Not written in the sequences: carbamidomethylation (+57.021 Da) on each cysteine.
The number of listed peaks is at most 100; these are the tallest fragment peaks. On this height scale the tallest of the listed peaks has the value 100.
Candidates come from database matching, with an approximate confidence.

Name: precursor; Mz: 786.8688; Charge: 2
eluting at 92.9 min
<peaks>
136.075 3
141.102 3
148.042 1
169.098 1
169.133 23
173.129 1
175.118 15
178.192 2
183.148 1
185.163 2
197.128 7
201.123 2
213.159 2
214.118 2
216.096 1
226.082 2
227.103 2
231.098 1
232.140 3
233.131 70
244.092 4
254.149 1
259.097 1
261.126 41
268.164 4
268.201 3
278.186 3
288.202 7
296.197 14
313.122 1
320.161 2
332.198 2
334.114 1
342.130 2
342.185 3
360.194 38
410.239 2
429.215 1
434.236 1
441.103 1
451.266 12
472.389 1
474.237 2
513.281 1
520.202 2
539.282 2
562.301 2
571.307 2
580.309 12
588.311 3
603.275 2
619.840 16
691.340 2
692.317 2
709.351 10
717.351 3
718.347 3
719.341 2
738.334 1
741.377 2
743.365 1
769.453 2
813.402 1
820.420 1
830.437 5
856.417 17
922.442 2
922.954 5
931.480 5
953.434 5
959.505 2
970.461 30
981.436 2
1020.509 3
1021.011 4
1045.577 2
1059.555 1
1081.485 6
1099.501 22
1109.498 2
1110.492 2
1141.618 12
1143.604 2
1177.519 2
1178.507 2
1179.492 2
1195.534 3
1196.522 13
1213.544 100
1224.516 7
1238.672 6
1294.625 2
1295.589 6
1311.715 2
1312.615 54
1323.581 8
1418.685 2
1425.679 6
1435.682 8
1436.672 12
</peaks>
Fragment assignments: y1 at 175.12 | y2 at 288.20 | y3 at 451.27 | y4 at 580.31 | y5 at 709.35 | y6 at 856.42 | y7 at 970.46 | y8 at 1099.50 | y9 at 1213.54 | y10 at 1312.62 | b2 at 261.13 | b3 at 360.19 | b4 at 474.24 | b5 at 603.28 | y3-NH3 at 434.24 | y4-H2O at 562.30 | y5-H2O at 691.34 | y5-NH3 at 692.32 | y7-NH3 at 953.43 | y8-H2O at 1081.49 | y9-H2O at 1195.53 | y9-NH3 at 1196.52 | y10-NH3 at 1295.59 | b2-CH4SO at 197.13 | b3-CH4SO at 296.20 | b3-H2O at 342.19 | b4-CH4SO at 410.24 | b5-CH4SO at 539.28 | a2 at 233.13 | a3 at 332.20 | internal LV-CO at 185.16 | internal LV at 213.16 | internal VN at 214.12 | internal NE-CO at 216.10 | internal NE-H2O at 226.08 | internal NE at 244.09 | internal ENFE at 520.20 | Imm-Y at 136.08
Candidates, best first:
#1 M[Oxidation]LVNENFEEYLR: almost certain
Modified residues: oxidation on M1
Formula: C69H105N17O23S
Monoisotopic mass: 1571.7290 Da
Mass error: -3.8 ppm
Bond coverage: 10 of 11
From protein: Retinol-binding protein 1 (RBP1, P09455)
Taxon: Homo sapiens
Order not fixed by the main ion series: M1-L2

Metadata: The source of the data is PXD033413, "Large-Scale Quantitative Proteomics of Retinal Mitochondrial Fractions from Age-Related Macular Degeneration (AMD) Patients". Species sampled: Homo sapiens. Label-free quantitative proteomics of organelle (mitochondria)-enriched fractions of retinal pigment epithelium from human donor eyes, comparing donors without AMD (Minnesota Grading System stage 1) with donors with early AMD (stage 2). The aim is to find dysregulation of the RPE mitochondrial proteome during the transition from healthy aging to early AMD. Recorded for this sample: material: retinal pigment epithelium, organelle-enriched fraction; clinical group: early AMD (Minnesota Grading System stage 2). Peptides were generated by digestion with trypsin. The peptides were measured on Orbitrap Fusion Lumos.